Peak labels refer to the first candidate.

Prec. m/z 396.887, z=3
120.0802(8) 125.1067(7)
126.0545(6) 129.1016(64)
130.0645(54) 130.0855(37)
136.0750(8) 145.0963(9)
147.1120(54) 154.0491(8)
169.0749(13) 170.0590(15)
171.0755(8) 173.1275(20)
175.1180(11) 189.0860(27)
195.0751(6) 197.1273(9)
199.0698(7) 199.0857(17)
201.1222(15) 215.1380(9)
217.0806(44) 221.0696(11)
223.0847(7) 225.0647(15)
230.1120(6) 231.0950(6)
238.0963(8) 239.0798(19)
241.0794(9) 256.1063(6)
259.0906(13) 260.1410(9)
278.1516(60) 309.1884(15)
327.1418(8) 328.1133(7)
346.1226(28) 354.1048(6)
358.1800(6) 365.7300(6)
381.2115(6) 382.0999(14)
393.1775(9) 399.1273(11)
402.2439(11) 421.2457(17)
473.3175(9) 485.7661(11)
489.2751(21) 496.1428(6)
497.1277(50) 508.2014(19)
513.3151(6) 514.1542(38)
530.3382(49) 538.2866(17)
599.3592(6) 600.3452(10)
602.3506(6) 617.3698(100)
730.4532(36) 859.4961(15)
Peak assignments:
| m/z | ion |
|---|---|
| 147.1120 | y1 |
| 473.3175 | y4 |
| 530.3382 | y5 |
| 617.3698 | y6 |
| 309.1884 | y6 2+ |
| 730.4532 | y7 |
| 365.7300 | y7 2+ |
| 859.4961 | y8 |
| 538.2866 | y10 2+ |
| 201.1222 | b2 |
| 129.1016 | y1-H2O |
| 130.0855 | y1-NH3 |
| 513.3151 | y5-NH3 |
| 599.3592 | y6-H2O |
| 600.3452 | y6-NH3 |
| 421.2457 | y8-H2O 2+ |
| 485.7661 | y9-H2O 2+ |
| 173.1275 | a2 |
| 328.1133 | internal-SEE-H2O |
| 346.1226 | internal-SEE |
| 358.1800 | internal-SGGR |
Best candidate: LSEELSGGRIK [50%] / LSEELSGGRLK [50%]

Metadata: Derived from Homo sapiens. Digestion was done with trypsin. How were the ions fragmented? By HCD.